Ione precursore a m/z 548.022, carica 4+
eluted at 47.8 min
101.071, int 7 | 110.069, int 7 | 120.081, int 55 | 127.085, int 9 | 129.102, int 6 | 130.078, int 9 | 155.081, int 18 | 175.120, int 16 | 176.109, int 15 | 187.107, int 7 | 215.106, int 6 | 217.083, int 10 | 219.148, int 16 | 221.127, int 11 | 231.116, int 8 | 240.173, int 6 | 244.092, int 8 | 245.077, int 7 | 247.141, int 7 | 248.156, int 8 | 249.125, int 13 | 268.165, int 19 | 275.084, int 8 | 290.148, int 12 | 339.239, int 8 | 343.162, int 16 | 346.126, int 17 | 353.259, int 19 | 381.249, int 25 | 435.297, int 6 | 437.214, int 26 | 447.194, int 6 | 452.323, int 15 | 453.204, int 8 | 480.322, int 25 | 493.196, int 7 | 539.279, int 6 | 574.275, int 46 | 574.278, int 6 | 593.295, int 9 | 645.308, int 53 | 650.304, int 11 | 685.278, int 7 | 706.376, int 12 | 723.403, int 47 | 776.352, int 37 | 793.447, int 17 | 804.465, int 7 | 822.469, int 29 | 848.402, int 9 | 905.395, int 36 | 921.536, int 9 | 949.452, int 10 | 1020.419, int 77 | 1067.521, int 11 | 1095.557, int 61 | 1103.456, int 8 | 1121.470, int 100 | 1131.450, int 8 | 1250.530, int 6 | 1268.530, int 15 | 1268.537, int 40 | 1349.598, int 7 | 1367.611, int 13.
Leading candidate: GPLLVQDVVFTDEMAHFDR
P(correct): 98%
Competing matches: n/a
Mods: none
Monoisotopic mass: 2188.0623 Da
Explained intensity: 74%
Bonds covered: 16 of 18
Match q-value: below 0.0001
Observed mass: 2188.059 Da
Order taken from the database: G1-P2, Q6-D7
Fragment matches: y_1 at 175.120; y_2 at 290.148; y_3 at 437.214; y_4 at 574.275; y_5 at 645.308; y_6 at 776.352; y_7 at 905.395; y_7^2+ at 453.204; y_8 at 1020.419; y_9 at 1121.470; y_10 at 1268.537; y_11 at 1367.611; b_2 at 155.081; b_3 at 268.165; b_4 at 381.249; b_5 at 480.322; b_7 at 723.403; b_8 at 822.469; b_9 at 921.536; y_9-18 at 1103.456; y_10-18 at 1250.530; y_11-18 at 1349.598; b_7-17 at 706.376; b_8-18 at 804.465; a_2 at 127.085; a_3 at 240.173; a_5 at 452.323; internal TD at 217.083; internal FT-28 at 221.127; internal QD at 244.092; internal DE at 245.077; internal FT at 249.125; internal VQD at 343.162; internal TDE at 346.126; internal FTDE at 493.196; immonium Q at 101.071; immonium H at 110.069; immonium F at 120.081

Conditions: The study covers Homo sapiens and Trypanosoma cruzi cruzi. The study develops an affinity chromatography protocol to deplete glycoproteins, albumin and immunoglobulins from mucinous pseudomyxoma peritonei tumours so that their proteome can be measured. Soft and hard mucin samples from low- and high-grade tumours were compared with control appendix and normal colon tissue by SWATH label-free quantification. The peptides come from proteins digested with trypsin. Data acquired on TripleTOF 6600.